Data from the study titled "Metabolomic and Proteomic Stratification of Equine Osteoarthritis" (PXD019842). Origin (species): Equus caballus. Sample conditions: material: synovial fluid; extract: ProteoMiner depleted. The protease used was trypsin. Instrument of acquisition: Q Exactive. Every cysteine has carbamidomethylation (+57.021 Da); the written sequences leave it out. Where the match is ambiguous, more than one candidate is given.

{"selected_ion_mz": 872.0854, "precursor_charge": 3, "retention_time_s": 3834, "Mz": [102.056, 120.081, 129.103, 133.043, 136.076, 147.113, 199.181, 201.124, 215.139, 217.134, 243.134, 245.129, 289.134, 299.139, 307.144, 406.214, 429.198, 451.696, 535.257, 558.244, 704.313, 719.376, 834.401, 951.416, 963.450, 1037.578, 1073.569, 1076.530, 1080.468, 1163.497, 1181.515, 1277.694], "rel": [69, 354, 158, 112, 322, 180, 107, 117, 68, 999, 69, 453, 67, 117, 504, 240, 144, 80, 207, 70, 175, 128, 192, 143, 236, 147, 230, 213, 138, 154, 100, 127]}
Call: PFPINHGETSDETLLEDAIEVCK - fairly confident, 90%
Modified residues: only the fixed ones
Molecular formula: C113H176N28O41S
Monoisotopic mass: 2613.2268 Da
Precursor error: +2.9 ppm
Share of listed intensity explained: 71%
Bond coverage: 9 of 22
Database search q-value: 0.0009
Measured neutral mass: 2613.234 Da
Stretches of unproven order: P1-F2, P3-L14, A18-I19
Fragment ions: 102.056 (immonium E), 120.081 (immonium F), 129.103 (y1-H2O), 133.043 (immonium C(cam)), 147.113 (y1), 215.139 (int(TL)), 217.134 (a2), 243.134 (int(LE)), 245.129 (b2), 289.134 (y2-H2O), 307.144 (y2), 406.214 (y3), 429.198 (int(LEDA)), 535.257 (y4), 704.313 (b13-H2O++), 719.376 (y6), 834.401 (y7), 963.450 (y8), 1076.530 (y9)